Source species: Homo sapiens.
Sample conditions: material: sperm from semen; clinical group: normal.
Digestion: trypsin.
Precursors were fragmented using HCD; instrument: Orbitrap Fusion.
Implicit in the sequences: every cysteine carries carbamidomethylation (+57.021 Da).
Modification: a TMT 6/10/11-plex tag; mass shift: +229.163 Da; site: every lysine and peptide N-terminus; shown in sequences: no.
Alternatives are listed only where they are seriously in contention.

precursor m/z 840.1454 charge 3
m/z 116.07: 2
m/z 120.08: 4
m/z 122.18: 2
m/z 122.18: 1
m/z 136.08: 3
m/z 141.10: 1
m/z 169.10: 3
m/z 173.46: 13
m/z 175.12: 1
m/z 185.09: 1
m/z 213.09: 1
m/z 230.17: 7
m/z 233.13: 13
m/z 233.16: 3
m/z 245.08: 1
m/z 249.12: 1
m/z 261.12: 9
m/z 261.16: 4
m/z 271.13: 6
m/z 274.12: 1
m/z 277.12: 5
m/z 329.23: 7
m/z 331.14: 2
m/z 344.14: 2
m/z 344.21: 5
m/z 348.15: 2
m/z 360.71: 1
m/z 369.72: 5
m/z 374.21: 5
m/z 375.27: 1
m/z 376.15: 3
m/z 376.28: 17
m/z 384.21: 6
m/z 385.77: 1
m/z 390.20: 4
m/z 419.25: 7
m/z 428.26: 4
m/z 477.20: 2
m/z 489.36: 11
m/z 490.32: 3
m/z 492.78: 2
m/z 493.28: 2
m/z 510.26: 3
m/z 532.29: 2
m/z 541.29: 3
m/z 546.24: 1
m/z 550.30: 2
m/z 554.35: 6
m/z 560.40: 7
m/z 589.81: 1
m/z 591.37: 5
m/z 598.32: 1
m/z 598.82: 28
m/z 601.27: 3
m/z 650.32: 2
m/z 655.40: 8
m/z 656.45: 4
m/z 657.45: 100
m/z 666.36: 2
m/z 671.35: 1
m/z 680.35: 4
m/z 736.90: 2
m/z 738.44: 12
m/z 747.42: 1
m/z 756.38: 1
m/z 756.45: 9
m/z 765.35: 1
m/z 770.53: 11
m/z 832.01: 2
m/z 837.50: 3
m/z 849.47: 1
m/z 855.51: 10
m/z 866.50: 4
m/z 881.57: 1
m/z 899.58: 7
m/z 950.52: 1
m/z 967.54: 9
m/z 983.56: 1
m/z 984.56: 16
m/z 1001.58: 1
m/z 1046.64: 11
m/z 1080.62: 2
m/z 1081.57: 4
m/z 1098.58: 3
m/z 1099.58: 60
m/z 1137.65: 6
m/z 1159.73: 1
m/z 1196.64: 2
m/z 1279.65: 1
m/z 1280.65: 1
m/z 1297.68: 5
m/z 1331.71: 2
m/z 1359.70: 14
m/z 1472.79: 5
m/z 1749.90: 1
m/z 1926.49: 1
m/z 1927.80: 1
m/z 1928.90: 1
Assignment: NPLTTVEDPYLFELPALK
How sure: very high, 99%
Alternatives: none
Precursor mass error: +0.3 ppm
Protein match: Leucine-rich repeat-containing protein 37B (LRRC37B, Q96QE4)
Species: Homo sapiens
Neutral mass: 2517.414 Da
Annotated peaks: [(120.08, "imm. F"), (136.08, "imm. Y"), (141.10, "internal PA-CO"), (169.10, "internal PA"), (185.09, "internal DP-CO"), (213.09, "internal DP"), (230.17, "tag ion"), (233.13, "internal PY-CO"), (233.16, "internal LF-CO"), (245.08, "internal ED"), (249.12, "internal FE-CO"), (261.12, "internal PY"), (261.16, "internal LF"), (277.12, "internal FE"), (329.23, "y4++"), (344.14, "internal VED"), (344.21, "b1"), (374.21, "internal PYL"), (376.15, "internal DPY"), (376.28, "y1"), (385.77, "y5++"), (390.20, "internal LFE"), (489.36, "y2"), (554.35, "b3"), (560.40, "y3"), (650.32, "internal PYLFE"), (655.40, "b4"), (657.45, "y4"), (738.44, "b5-H2O"), (756.45, "b5"), (770.53, "y5"), (837.50, "b6-H2O"), (855.51, "b6"), (881.57, "y6-H2O"), (899.58, "y6"), (984.56, "b7"), (1046.64, "y7"), (1081.57, "b8-H2O"), (1099.58, "b8"), (1159.73, "y8"), (1196.64, "b9"), (1331.71, "a10"), (1359.70, "b10"), (1472.79, "b11")]